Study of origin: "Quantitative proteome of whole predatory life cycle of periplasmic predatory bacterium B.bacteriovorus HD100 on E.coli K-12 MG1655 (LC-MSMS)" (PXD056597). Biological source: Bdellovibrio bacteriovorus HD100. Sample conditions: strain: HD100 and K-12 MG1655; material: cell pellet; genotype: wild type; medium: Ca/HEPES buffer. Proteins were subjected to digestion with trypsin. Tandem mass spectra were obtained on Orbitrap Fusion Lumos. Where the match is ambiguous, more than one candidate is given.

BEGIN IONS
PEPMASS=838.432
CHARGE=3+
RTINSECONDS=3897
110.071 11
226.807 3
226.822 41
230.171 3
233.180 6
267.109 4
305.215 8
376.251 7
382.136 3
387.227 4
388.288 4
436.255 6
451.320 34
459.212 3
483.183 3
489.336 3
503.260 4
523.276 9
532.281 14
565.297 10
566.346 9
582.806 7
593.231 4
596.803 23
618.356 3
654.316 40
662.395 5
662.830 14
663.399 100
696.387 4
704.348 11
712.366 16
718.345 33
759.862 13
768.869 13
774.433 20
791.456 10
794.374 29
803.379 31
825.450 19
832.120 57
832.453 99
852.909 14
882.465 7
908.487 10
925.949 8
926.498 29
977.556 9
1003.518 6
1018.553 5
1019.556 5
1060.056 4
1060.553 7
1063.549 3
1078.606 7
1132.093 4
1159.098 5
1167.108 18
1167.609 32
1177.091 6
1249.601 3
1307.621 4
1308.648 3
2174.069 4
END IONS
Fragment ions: 451.320: y1 +K(+304.21), 566.346: y2 +D, 663.399: y3 +P, 791.456: y4 +Q, 977.556: y6 +SV, 1078.606: y7 +T, 436.255: b1 +(+304.21)-M, 565.297: b2 +E, 712.366: b3 +F, 825.450: b4 +L, 926.498: b5 +T, 1063.549: b6 +H, 532.281: b6++, 596.803: b7++ +E, 1307.621: b8 +D, 654.316: b8++, 718.345: b9++ +Q, 768.869: b10++ +T, 925.949: b13++ +SVQ, 774.433: y4-NH3, 387.227: y4-H2O++, 908.487: b5-H2O, 523.276: b6-H2O++, 759.862: b10-H2O++, 803.379: b11-H2O++, 852.909: b12-H2O++, 267.109: int HE, 382.136: int HED, 483.183: int THED, 110.071: imm. H, 305.215: tag ion
Candidate peptides:
  (+304.21)-MEFLTHEDQTSVQPDK(+304.21) [99%]
Chemical formula: C97[13C]14H175N23[15N]4O36S; Cleavages seen: 14 of 15; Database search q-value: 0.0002; Organism: Bdellovibrio bacteriovorus; Order not fixed by the main ion series: S11-V12